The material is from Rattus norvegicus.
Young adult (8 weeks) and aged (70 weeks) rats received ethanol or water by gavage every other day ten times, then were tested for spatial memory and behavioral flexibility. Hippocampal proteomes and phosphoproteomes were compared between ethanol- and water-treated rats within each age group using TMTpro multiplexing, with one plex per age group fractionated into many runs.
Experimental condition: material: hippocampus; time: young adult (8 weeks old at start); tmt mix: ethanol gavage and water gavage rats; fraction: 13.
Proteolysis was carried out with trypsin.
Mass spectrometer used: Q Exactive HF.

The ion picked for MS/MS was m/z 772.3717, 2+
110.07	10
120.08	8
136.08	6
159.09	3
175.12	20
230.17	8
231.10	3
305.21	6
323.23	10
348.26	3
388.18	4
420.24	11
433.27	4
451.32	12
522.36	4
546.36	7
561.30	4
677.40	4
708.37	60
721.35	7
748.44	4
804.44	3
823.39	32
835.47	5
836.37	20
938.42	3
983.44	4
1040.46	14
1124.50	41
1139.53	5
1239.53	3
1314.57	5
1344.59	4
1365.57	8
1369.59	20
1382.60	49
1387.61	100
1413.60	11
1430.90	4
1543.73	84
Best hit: [TMTpro]-DWDDFGVTER
Certainty: 0.99
Other candidates: n/a
Modifications: a TMTpro tag on the N-terminus
Chemical formula: C62[13C]7H99N15[15N]2O23
Theoretical neutral mass: 1542.7275 Da
Error: +0.9 ppm
Intensity explained: 53%
Cleavages seen: 8 of 9
Source protein: Transmembrane protein 132E (Tmem132e, A0A096MJF9)
Position in protein: 152-161
Protein's organism: Rattus norvegicus
Ions assigned: 120.08 [immonium F], 159.09 [immonium W], 175.12 [y1], 305.21 [tag ion], 388.18 [y3-17], 420.24 [b1], 561.30 [y5], 708.37 [y6], 721.35 [b3], 823.39 [y7], 836.37 [b4], 938.42 [y8], 983.44 [b5], 1040.46 [b6], 1124.50 [y9], 1139.53 [b7], 1543.73 [prec]